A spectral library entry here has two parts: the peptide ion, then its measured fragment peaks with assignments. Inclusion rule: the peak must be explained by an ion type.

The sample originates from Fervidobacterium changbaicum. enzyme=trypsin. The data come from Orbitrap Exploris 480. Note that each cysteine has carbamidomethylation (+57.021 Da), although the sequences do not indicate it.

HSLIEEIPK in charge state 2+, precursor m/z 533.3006
129.102	373 y1-H2O
130.086	62 y1-NH3
147.113	256 y1
197.103	44 a2
215.139	273 internal-IE-CO
225.098	296 b2
225.123	56 internal-IE-H2O
226.155	181 y2-H2O
243.134	109 internal-IE
244.165	999 y2
259.091	43 internal-EE
338.181	108 b3
357.250	57 y3
451.266	108 b4
485.261	55 internal-LIEE
524.292	109 prec-H2O²⁺
580.305	118 b5
691.337	124 b6-H2O
709.349	424 b6
728.421	48 y6
804.428	113 b7-H2O
822.427	152 b7
841.503	51 y7
928.535	105 y8
Posterior probability: 99%

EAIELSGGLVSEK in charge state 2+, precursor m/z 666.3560
129.102	302 y1-H2O
147.113	191 y1
173.092	218 a2
183.077	198 b2-H2O
201.087	864 b2
201.123	142 internal-LS
215.139	218 internal-IE-CO
225.125	68 internal-IE-H2O
243.134	400 internal-IE
258.146	94 y2-H2O
276.153	94 y2
296.160	274 b3-H2O
314.171	218 b3
315.165	112 internal-LSGG
363.187	466 y3
425.203	168 b4-H2O
443.213	160 b4
462.254	208 y4
632.361	102 y6
689.378	409 y7
776.414	999 y8
871.490	69 y9-H2O
889.496	697 y9
1000.532	168 y10-H2O
1018.540	707 y10
1131.619	97 y11
Posterior probability: 99%

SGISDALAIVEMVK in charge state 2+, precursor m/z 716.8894
129.103	318 y1-H2O
130.086	168 y1-NH3
145.061	198 b2
147.113	364 y1
240.135	681 b3-H2O
246.181	170 y2
258.145	897 b3
274.105	342 internal-SDA
327.166	214 b4-H2O
345.179	256 b4
360.160	213 internal-VEM
377.225	296 y3
442.195	188 b5-H2O
506.264	365 y4
513.232	271 b6-H2O
531.245	201 b6
605.334	418 y5
789.450	999 y7
902.543	679 y8
973.576	379 y9
1088.599	314 y10
1175.632	977 y11
Posterior probability: 99%

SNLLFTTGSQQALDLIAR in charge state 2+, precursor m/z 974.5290
120.080	114 Imm-F
175.119	120 y1
185.056	42 b2-NH3
199.180	47 internal-LL-CO
202.082	890 b2
227.176	46 internal-LL
228.135	29 internal-NL
233.165	46 internal-LF-CO
246.157	158 y2
261.160	43 internal-LF
287.171	98 a3
297.156	38 b3-H2O
315.166	999 b3
341.218	34 internal-NLL
359.240	96 y3
400.254	63 a4
410.242	49 b4-H2O
411.225	42 b4-NH3
428.251	182 b4
472.324	305 y4
575.325	47 b5
587.350	138 y5
658.360	31 b6-H2O
700.431	93 y6
759.406	29 b7-H2O
771.474	175 y7
882.511	34 y8-NH3
899.534	137 y8
1027.580	122 y9
1114.622	240 y10
1154.628	29 y11-NH3
1171.642	676 y11
1254.676	28 y12-H2O
1255.666	46 y12-NH3
1272.689	564 y12
1355.733	46 y13-H2O
1356.705	45 y13-NH3
1373.739	870 y13
1502.796	62 y14-H2O
1503.786	74 y14-NH3
1520.809	719 y14
1633.894	127 y15
Posterior probability: 99%